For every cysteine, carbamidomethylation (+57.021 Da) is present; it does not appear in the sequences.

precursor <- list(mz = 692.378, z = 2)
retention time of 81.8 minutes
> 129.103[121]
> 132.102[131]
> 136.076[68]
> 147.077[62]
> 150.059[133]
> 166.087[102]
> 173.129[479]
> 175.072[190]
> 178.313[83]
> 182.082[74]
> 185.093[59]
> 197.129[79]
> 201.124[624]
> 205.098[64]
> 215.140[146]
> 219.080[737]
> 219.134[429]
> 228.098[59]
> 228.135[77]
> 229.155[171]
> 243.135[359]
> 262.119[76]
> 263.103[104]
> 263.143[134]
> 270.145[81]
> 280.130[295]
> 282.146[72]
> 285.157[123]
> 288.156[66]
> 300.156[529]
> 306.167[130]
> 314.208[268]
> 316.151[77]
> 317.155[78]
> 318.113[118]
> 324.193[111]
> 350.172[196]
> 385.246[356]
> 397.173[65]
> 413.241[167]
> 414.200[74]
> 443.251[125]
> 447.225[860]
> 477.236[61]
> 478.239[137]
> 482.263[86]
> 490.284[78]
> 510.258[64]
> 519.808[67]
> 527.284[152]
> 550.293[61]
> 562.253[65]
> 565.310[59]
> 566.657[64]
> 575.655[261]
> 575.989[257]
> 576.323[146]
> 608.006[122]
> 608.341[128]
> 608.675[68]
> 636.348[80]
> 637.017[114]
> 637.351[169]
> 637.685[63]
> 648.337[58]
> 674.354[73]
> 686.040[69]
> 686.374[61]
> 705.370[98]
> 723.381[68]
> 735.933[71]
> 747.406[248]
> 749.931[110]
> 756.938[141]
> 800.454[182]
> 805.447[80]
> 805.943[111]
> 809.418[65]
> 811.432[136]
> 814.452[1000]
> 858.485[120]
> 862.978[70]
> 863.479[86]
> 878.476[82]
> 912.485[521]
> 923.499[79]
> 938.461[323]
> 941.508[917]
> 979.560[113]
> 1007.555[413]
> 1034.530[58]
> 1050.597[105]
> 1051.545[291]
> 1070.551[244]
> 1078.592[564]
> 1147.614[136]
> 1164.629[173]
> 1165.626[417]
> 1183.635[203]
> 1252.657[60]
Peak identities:
132.102: y1
219.134: y2
306.167: y3
941.508: y9
1070.551: y10
1183.635: y11
201.124: b2
314.208: b3
443.251: b4
811.432: b7
1007.555: b9
1078.592: b10
1165.626: b11
1252.657: b12
288.156: y3-H2O
923.499: y9-H2O
1147.614: b11-H2O
173.129: a2
979.560: a9
1050.597: a10
565.310: internal PRDPV
636.348: internal PRDPVA
Match: SLLEPRDPVASSL [99%]
Formula: C60H102N16O21
Calculated monoisotopic mass: 1382.7405 Da
Explained intensity: 32%
Backbone bonds with an ion: 8 of 12
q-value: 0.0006
Source protein: Multiple inositol polyphosphate phosphatase 1 (MINPP1, Q9UNW1)
Residues: 31-43
Cleavage: one end was not made by the enzyme
Residues the ladder does not order: S1-L2, P5-D7, P8-V9

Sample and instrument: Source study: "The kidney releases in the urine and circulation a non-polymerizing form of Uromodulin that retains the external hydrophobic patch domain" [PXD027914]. Sampled organism(s): Homo sapiens. The sample: method: Orbitrap Fusion Lumos, chymotrypsin digest, EThcD. Protein cleavage by chymotrypsin. Frag. method: HCD.